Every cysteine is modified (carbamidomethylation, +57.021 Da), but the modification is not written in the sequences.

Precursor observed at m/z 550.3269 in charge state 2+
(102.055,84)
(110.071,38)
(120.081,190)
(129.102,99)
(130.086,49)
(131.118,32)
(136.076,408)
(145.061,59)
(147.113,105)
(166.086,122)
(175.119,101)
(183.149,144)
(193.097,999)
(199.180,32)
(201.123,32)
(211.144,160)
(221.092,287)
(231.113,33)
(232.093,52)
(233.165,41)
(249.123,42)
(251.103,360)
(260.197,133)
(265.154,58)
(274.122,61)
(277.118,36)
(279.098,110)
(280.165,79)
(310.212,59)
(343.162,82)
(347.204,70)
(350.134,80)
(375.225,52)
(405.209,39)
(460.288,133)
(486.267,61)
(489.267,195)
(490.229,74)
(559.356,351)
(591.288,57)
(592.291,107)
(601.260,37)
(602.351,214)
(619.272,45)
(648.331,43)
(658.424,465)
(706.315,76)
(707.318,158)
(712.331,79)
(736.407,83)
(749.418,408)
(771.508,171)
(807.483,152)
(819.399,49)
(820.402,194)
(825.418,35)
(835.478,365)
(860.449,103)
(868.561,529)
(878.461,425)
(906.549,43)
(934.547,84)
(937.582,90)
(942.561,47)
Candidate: SGSPLVVLATR, confident
Formula: C48H86N14O15
Calculated monoisotopic mass: 1098.6397 Da
Intensity explained: 23%
Precursor neutral mass: 1098.639 Da
Ions assigned:
ion	m/z
y1	175.119
y3	347.204
y4	460.288
y5	559.356
y6	658.424
y7	771.508
y8	868.561
b2	145.061
b3	232.093
y9-H2O	937.582
internal PLV	310.212

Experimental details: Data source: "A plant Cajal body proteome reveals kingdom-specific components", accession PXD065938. Organism: Nicotiana benthamiana. Experimental condition: material: leaf nuclear fractions and isolated Cajal bodies; extract: fluorescence-activated sorted nuclei and particles, crosslink reversed; method: label-free, Orbitrap Exploris 480, top20 HCD; pooled peak list. Protease: trypsin. Multiply charged fragments may be listed at their singly charged m/z, since the data were charge-deconvoluted.